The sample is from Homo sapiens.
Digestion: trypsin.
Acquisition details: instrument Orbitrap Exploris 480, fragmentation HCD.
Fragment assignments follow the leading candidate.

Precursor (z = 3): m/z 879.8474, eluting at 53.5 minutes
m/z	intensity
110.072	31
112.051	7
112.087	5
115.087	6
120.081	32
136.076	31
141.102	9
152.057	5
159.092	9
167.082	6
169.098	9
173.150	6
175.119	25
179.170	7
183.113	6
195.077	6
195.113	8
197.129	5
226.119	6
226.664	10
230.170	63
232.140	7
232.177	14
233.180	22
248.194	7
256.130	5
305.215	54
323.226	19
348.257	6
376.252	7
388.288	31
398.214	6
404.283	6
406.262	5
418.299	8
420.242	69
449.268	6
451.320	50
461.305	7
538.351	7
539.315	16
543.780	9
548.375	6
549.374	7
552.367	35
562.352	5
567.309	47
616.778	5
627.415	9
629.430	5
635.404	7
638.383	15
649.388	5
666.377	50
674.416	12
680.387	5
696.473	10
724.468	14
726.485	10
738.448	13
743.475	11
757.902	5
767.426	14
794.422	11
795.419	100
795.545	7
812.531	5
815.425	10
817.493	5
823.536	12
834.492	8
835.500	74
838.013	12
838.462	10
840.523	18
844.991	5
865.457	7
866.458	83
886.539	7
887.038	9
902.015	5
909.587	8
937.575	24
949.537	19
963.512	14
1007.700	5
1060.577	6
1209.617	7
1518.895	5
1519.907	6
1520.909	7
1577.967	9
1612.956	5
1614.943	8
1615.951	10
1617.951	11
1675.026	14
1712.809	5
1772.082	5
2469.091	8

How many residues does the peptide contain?
A total of 15 residues.

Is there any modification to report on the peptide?
Yes, the peptide is modified: a TMTpro tag on the N-terminus, a TMTpro tag on K9 and a TMTpro tag on K15.

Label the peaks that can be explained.
451.32 [y1], 552.37 [y2], 738.45 [y3], 835.50 [y4], 949.54 [y5], 1577.97 [y8], 1675.03 [y9], 838.01 [y9^2+], 1772.08 [y10], 886.54 [y10^2+], 420.24 [b1], 567.31 [b2], 666.38 [b3], 795.42 [b4], 866.46 [b5], 963.51 [b6], 844.99 [b10^2+], 902.02 [b11^2+], 817.49 [y4-18], 539.32 [a2], 638.38 [a3], 767.43 [a4], 838.46 [a5], 141.10 [AP-28 internal], 169.10 [AP internal], 195.11 [PP internal], 627.42 [PPK[+304.2071] internal], 629.43 [PK[+304.2071]V internal], 724.47 [PPPK[+304.2071] internal], 726.49 [PPK[+304.2071]V internal], 743.48 [PK[+304.2071]VN internal], 823.54 [PPPK[+304.2071]V internal], 840.52 [PPK[+304.2071]VN internal], 937.58 [PPPK[+304.2071]VN internal], 120.08 [imm(F)], 159.09 [imm(W)], 305.22 [cleaved tag], 887.04 [y10^2+ isotope]

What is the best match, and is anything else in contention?
[+304.2071]-DFVEAPPPK[+304.2071]VNPWTK[+304.2071]
Posterior probability: 99%